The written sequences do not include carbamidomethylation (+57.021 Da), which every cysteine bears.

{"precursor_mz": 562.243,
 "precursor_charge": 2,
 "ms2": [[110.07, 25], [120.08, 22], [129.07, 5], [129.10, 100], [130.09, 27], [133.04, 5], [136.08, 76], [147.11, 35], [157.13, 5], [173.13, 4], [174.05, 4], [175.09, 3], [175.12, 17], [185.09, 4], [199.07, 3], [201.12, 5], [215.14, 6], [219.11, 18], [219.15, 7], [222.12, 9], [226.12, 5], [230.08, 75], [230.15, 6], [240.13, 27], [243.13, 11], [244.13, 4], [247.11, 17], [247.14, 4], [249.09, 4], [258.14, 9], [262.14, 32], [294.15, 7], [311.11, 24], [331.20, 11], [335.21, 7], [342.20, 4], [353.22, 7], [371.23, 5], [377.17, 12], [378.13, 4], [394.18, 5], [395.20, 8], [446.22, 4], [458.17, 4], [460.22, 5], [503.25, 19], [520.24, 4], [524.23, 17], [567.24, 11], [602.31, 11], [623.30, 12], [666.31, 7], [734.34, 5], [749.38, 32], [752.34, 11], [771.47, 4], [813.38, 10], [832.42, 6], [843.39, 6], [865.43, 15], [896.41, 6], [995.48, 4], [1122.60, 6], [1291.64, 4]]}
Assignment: YM[Oxidation]FVGDTM[Oxidation]K
ID confidence: 0.99
Modified residues: oxidation on M2 and oxidation on M8
Chemical formula: C49H74N10O16S2
Bonds covered: 6 of 8
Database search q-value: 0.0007
Annotated peaks: imm(F) = 120.08, y(1)-H2O = 129.10, y(1)-NH3 = 130.09, imm(Y) = 136.08, y(1) = 147.11, y(2)-CH4SO = 230.15, b(2)-CH4SO = 247.11, y(2) = 294.15, b(2) = 311.11, y(3)-CH4SO = 331.20, b(3)-CH4SO = 394.18, y(3) = 395.20, y(4)-CH4SO = 446.22, b(3) = 458.17, y(5)-CH4SO = 503.25, y(5) = 567.24, y(6)-CH4SO = 602.31, y(6) = 666.31, y(7)-CH4SO = 749.38, y(7) = 813.38, y(8)-CH4SO = 896.41

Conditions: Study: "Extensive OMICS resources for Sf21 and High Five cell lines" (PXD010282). The study covers Spodoptera frugiperda and Trichoplusia ni. The sample: strain: Sf21; material: cells; extract: tryptic peptides, high pH reversed-phase prefractionated; method: MaxQuant Andromeda peak list, HCD FTMS. Peptides were generated by digestion with trypsin. Fragment m/z values are singly charged equivalents where a charge could be assigned, and as recorded otherwise.